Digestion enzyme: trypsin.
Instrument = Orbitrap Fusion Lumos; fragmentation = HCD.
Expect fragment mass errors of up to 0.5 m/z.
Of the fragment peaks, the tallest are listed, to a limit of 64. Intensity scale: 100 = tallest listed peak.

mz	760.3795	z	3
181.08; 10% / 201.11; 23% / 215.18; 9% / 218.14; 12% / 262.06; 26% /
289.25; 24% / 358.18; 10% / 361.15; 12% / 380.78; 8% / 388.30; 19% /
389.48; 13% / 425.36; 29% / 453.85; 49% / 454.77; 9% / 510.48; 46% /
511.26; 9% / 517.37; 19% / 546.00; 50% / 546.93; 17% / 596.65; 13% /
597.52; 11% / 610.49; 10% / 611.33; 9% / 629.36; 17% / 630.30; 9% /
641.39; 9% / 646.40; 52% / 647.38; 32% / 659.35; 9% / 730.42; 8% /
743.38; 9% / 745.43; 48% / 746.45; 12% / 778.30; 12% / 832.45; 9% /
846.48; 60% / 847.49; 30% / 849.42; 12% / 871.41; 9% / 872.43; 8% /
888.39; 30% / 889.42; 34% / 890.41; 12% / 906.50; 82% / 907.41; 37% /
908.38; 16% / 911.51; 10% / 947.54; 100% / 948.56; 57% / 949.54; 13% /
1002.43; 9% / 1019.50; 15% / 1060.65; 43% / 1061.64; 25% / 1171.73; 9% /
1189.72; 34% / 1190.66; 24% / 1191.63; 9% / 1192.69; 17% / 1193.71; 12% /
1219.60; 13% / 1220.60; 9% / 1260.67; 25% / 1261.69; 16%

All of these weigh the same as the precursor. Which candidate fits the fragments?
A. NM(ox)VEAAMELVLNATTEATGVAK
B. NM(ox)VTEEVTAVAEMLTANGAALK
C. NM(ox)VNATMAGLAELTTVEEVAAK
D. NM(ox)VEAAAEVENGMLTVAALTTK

C, which is NM(ox)VNATMAGLAELTTVEEVAAK. Matched b and y ion counts: 6 for A, 5 for B, 20 for C and 6 for D.

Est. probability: 99%
Fragment annotation:
- 218.14: y2
- 262.06: b2
- 289.25: y3
- 361.15: b3
- 388.30: y4
- 453.85: b9^2
- 510.48: b10^2
- 517.37: y5
- 546.00: b11^2
- 610.49: b12^2
- 629.36: b6-H2O or y6-NH3
- 646.40: y6
- 745.43: y7
- 746.45: y7 13C
- 778.30: b7
- 846.48: y8
- 847.49: y8 13C
- 849.42: b8
- 888.39: b9-H2O
- 889.42: b9-NH3
- 890.41: b9-NH3 13C
- 906.50: b9
- 907.41: b9 13C
- 947.54: y9
- 948.56: y9 13C
- 1019.50: b10
- 1060.65: y10
- 1061.64: y10 13C
- 1189.72: y11
- 1190.66: y11 13C
- 1219.60: b12
- 1220.60: b12 13C
- 1260.67: y12
- 1261.69: y12 13C